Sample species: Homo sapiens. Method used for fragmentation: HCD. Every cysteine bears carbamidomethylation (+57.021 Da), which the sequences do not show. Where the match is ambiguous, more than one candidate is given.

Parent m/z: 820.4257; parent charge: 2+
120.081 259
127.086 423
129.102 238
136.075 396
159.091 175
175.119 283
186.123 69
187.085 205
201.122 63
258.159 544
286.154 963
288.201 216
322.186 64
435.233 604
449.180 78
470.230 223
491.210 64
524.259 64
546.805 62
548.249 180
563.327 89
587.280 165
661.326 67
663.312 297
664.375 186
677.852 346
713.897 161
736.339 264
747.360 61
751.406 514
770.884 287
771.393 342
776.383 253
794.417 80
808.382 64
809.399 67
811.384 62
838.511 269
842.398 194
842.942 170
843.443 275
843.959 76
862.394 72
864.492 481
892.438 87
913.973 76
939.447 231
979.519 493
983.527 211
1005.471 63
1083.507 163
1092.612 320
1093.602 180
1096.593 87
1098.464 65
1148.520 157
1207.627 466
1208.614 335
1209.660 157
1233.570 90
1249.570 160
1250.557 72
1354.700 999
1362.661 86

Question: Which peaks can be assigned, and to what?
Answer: y(1) +R = 175.119 | y(3) +PY = 435.233 | y(4) +K = 563.327 | y(5) +T = 664.375 | y(6) +S = 751.406 | y(7) +L = 864.492 | y(8) +D = 979.519 | y(9)^2 +L = 546.805 | y(10) +D = 1207.627 | y(11) +F = 1354.700 | y(11)^2 = 677.852 | y(12)^2 +W = 770.884 | b(2) +VW = 286.154 | b(4) +FD = 548.249 | b(5) +L = 661.326 | a(2) = 258.159 | int(LS) = 201.122 | int(WFD) = 449.180 | int(FDLD) = 491.210 | F immonium = 120.081 | Y immonium = 136.075 | W immonium = 159.091

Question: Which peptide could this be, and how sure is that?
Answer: VWFDLDLSTKPYR
P(correct): 99%
Could also be: none found

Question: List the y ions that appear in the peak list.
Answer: y1, y3, y4, y5, y6, y7, y8, y9, y10, y11 and y12.

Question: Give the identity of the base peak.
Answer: The peak at m/z 1354.700 is the ion y(11), which here means the last 11 residues (FDLDLSTKPYR), charge 1+.

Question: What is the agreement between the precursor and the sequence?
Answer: The expected m/z is 820.4276, making the error -2.3 ppm.

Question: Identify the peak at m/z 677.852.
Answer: The peak at m/z 677.852 is y(11)^2: the last 11 residues (FDLDLSTKPYR), charge 2+.